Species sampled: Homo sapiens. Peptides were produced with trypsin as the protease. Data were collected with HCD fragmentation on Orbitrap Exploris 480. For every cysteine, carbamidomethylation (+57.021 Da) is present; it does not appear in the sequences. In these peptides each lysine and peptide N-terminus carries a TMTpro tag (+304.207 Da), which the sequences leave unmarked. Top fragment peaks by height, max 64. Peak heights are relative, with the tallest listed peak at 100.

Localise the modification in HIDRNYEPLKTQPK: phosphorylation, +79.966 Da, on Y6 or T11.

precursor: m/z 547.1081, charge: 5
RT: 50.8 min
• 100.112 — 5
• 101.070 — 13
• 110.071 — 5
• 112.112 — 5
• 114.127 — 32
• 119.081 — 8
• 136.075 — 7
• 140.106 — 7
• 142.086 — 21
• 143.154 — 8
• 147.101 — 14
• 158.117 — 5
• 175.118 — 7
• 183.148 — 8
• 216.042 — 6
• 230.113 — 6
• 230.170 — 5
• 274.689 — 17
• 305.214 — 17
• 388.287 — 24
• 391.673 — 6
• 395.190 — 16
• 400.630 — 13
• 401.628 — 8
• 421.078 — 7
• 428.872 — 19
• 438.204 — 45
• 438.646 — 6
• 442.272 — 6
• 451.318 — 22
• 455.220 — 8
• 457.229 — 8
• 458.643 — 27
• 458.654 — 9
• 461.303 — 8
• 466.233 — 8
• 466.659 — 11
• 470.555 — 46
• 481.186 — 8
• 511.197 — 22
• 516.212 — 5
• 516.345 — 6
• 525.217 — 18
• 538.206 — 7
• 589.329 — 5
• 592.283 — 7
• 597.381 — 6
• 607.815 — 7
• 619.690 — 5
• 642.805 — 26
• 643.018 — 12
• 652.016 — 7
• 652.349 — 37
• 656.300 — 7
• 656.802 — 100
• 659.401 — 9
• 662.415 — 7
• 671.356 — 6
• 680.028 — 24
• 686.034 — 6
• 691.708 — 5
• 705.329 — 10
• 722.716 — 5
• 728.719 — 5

Y6 bears the modification, and the peptide is HIDRNY[+79.9663]EPLKTQPK. For b7+++ at 438.204, b8+++ at 470.555 and b7++ at 656.802, Y6 gives a match and placement on T11 gives none.

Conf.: 0.99
Marked peaks: 101.070 Q immonium; 110.071 H immonium; 136.075 Y immonium; 216.042 Y(ph) immonium; 274.689 y2++; 305.214 intact tag; 395.190 b6+++; 438.204 b7+++; 442.272 b1; 451.318 y1; 470.555 b8+++; 592.283 b6++; 652.349 b10+++; 656.802 b7++; 659.401 y3-NH3; 662.415 int. KTQ; 686.034 b11+++; 705.329 b8++; 728.719 b12+++